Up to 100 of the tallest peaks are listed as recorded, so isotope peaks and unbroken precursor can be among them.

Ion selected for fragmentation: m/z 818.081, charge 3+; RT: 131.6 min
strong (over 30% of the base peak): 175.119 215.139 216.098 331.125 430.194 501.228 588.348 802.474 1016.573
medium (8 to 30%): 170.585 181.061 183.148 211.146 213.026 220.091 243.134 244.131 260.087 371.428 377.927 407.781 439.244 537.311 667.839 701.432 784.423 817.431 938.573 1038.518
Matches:
1. (cam)-SDAVALVDAFDFQDVTLGSVLGR (prob. 35%)
Measured neutral mass: 2451.221 Da
Identified fragments: 175.119 y1; 215.139 int(TL); 244.131 int(GSV); 260.087 b2; 331.125 b3; 430.194 b4; 501.228 b5; 588.348 y6; 701.432 y7; 802.474 y8; 1016.573 y10

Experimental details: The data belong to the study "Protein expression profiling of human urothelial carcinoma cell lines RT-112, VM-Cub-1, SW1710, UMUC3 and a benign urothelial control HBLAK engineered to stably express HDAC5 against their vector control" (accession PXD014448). Taxonomy: Homo sapiens. The study examines how stable lentiviral overexpression of HDAC5 changes the proteome of four urothelial carcinoma cell lines (RT112, VM-Cub-1, SW1710, UM-UC-3), each compared with its vector-only control. A benign immortalized urothelial cell line (HBLAK) with vector only was included as a non-cancerous reference. Recorded for this sample: strain: RT-112; material: cultured cells; genotype: HDAC5 overexpression (lentiviral); health: urothelial carcinoma; medium: DMEM GlutaMAX with 10% fetal calf serum. Digested with trypsin. The spectra come from Q Exactive, and fragmentation was by HCD.